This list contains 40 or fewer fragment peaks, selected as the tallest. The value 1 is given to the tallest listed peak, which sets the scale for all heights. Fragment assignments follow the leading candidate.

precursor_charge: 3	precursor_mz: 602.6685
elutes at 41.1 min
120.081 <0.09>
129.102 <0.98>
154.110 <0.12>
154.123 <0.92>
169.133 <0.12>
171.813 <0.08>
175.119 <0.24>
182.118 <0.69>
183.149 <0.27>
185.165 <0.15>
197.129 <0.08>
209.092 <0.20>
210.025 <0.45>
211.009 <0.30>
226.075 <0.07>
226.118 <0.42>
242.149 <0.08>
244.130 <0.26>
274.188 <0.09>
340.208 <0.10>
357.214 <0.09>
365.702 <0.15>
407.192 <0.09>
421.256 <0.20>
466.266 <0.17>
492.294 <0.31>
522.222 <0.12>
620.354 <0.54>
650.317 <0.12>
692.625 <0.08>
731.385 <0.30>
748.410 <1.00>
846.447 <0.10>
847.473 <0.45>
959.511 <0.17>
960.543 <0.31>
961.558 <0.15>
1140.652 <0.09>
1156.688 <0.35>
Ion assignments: F immonium = 120.081, internal-PV-CO = 169.133, y1 = 175.119, internal-PV = 197.129, b2-H2O = 226.118, b2 = 244.130, y2 = 274.188, b3 = 407.192, y3 = 421.256, y4 = 492.294, b4 = 522.222, y5 = 620.354, b5 = 650.317, y6-NH3 = 731.385, y6 = 748.410, b7 = 846.447, y7 = 847.473, b8 = 959.511, y10 = 1156.688
Interpretation: DKYDKPVLVQQAFVR, probability 0.99
Molecular formula: C83H132N22O23
Monoisotopic mass: 1804.9836 Da
Error: +0.1 ppm
Bond coverage: 12 of 14
Measured neutral mass: 1804.984 Da

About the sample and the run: enzyme=trypsin. Instrument = Q Exactive; fragmentation = HCD.